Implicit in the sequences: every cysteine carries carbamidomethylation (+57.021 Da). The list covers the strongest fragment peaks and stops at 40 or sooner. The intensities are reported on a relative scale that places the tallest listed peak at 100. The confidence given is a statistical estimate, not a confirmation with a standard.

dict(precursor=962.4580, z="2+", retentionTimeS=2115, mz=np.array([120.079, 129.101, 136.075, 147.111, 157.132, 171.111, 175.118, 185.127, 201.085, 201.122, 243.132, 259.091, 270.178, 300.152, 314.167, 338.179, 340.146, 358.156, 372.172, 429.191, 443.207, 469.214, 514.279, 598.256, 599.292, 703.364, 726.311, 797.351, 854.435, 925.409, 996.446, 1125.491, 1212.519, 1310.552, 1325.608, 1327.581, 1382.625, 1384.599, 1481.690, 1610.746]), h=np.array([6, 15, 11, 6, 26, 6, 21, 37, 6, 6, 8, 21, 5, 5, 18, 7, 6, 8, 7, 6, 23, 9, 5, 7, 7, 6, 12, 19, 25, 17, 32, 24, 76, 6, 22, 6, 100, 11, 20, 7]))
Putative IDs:
- ALEEVGLSEAQAQEMYR | 0.99
Modified residues: none
Share of listed intensity explained: 85%
Bond coverage: 15 of 16
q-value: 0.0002
Measured neutral mass: 1922.901 Da
Assignments:
ion	m/z
imm. Y	136.075
a2	157.132
int GL	171.111
y1	175.118
b2	185.127
int EA	201.085
int LS	201.122
int LE	243.132
int EE	259.091
int VGL	270.178
b3	314.167
y2	338.179
int EEV-H2O	340.146
int EEV	358.156
int LEE	372.172
b4	443.207
y3	469.214
y4	598.256
b6	599.292
y5	726.311
y6	797.351
y7	925.409
y8	996.446
y9	1125.491
y10	1212.519
y11	1325.608
y12	1382.625
y13	1481.690
y14	1610.746

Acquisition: Proteolytic enzyme: trypsin. Peptides were fragmented with HCD and the spectra were recorded on Orbitrap Exploris 480.